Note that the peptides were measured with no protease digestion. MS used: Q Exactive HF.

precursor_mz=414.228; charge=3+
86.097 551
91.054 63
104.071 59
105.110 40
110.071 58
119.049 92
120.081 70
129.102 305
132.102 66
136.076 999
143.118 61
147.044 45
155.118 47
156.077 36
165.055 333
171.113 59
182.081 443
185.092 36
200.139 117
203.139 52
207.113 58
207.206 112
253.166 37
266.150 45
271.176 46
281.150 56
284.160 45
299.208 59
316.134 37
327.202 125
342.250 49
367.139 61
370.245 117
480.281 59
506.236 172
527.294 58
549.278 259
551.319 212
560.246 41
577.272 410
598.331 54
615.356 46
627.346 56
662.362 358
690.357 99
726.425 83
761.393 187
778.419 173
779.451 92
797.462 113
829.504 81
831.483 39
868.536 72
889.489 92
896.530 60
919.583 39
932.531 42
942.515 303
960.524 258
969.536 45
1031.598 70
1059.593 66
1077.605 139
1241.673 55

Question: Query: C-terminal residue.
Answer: The residue is tyrosine (Y).

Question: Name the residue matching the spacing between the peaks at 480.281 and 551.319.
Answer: The gap comes to 71.038. The residue that fits is alanine (A), residue mass 71.037.

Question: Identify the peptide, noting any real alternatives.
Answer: YARDALAKAVY
Probability correct: 99%
Close rivals: none

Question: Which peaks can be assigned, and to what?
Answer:
m/z 182.08: y1
m/z 281.15: y2
m/z 480.28: y4
m/z 551.32: y5
m/z 284.16: y8+++
m/z 1077.61: y10
m/z 506.24: b4
m/z 577.27: b5
m/z 690.36: b6
m/z 761.39: b7
m/z 889.49: b8
m/z 960.52: b9
m/z 1059.59: b10
m/z 560.25: b5-NH3
m/z 942.52: b9-H2O
m/z 207.11: a2
m/z 549.28: a5
m/z 662.36: a6
m/z 932.53: a9
m/z 1031.60: a10
m/z 143.12: int(AV-CO)
m/z 171.11: int(AV)
m/z 200.14: int(AK)
m/z 271.18: int(AKA)
m/z 299.21: int(KAV)
m/z 370.25: int(AKAV)
m/z 86.10: Imm-L/I
m/z 136.08: Imm-Y